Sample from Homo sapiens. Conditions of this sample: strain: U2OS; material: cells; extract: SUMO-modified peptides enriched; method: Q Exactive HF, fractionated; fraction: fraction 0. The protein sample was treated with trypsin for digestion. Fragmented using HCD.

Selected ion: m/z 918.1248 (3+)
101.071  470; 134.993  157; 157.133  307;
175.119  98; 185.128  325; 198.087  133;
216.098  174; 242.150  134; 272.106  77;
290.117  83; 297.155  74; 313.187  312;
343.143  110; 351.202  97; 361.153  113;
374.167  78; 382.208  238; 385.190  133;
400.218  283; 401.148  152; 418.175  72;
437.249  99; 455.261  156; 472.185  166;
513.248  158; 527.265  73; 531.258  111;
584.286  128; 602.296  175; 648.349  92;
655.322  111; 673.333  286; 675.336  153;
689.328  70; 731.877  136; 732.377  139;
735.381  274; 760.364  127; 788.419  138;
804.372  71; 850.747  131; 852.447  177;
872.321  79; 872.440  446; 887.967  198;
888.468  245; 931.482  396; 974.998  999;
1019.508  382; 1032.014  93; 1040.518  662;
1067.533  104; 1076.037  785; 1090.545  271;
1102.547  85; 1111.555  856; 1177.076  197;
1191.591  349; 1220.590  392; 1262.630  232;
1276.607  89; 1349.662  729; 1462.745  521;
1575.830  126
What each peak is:
175.119 → y1
648.349 → y6
735.381 → y7
872.440 → y8
1019.508 → y9
1090.545 → y10
1191.591 → y11
1262.630 → y12
1349.662 → y13
675.336 → y13++
1462.745 → y14
731.877 → y14++
1575.830 → y15
788.419 → y15++
852.447 → y16++
887.967 → y17++
931.482 → y18++
974.998 → y19++
1040.518 → y20++
1076.037 → y21++
1111.555 → y22++
1177.076 → y23++
1220.590 → y24++
185.128 → b2
313.187 → b3
400.218 → b4
531.258 → b5
602.296 → b6
673.333 → b7
804.372 → b8
1032.014 → y20-NH3++
1067.533 → y21-NH3++
1102.547 → y22-H2O++
382.208 → b4-H2O
513.248 → b5-H2O
584.286 → b6-H2O
655.322 → b7-H2O
157.133 → a2
198.087 → int. QS-H2O
216.098 → int. QS
242.150 → int. LQ
272.106 → int. SMA-H2O
290.117 → int. SMA
361.153 → int. SMAA
374.167 → int. SSAQ
418.175 → int. QSMA
101.071 → imm Q
732.377 → y14++ isotope
888.468 → y17++ isotope
Shortlist:
* ALQSMAAMSSAQIISATAFHSSMALAR 0.99
Mods: none | Theoretical neutral mass: 2751.3506 Da | Mass error: +0.7 ppm | Intensity explained: 88% | Species: Homo sapiens | Neutral mass: 2751.353 Da